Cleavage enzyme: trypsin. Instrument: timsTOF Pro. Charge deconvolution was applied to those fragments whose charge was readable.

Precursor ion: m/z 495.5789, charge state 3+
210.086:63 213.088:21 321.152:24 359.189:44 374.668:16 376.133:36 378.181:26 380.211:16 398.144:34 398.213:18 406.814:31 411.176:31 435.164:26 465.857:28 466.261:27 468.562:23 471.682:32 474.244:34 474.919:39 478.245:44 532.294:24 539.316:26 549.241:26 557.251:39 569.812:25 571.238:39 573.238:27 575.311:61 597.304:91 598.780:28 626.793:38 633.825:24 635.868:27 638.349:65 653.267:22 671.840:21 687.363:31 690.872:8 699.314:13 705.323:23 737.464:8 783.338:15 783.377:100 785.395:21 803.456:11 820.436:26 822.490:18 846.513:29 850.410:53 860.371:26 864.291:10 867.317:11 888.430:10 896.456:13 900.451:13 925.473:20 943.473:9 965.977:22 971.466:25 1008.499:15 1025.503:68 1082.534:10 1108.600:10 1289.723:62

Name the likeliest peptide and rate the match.
M[+15.9949]AQIELWTHPDK
Match confidence: very strong, 99%

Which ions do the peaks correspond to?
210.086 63 ?
213.088 21 ?
321.152 24 ?
359.189 44 y(3)
374.668 16 ?
376.133 36 ?
378.181 26 ?
380.211 16 ?
398.144 34 ?
398.213 18 ?
406.814 31 ?
411.176 31 ?
435.164 26 ?
465.857 28 ?
466.261 27 ?
468.562 23 ?
471.682 32 ?
474.244 34 prec-CH4SO^3
474.919 39 ?
478.245 44 y(4)-H2O
532.294 24 ?
539.316 26 ?
549.241 26 ?
557.251 39 ?
569.812 25 ?
571.238 39 ?
573.238 27 ?
575.311 61 ?
597.304 91 y(5)
598.780 28 ?
626.793 38 ?
633.825 24 y(10)^2
635.868 27 ?
638.349 65 b(6)-CH4SO
653.267 22 ?
671.840 21 ?
687.363 31 ?
690.872 8 ?
699.314 13 ?
705.323 23 ?
737.464 8 ?
783.338 15 ?
783.377 100 y(6)
785.395 21 ?
803.456 11 ?
820.436 26 ?
822.490 18 ?
846.513 29 ?
850.410 53 ?
860.371 26 ?
864.291 10 ?
867.317 11 ?
888.430 10 b(7)
896.456 13 y(7)
900.451 13 ?
925.473 20 b(8)-CH4SO
943.473 9 ?
965.977 22 ?
971.466 25 b(8)-H2O
1008.499 15 ?
1025.503 68 y(8)
1082.534 10 ?
1108.600 10 ?
1289.723 62 ?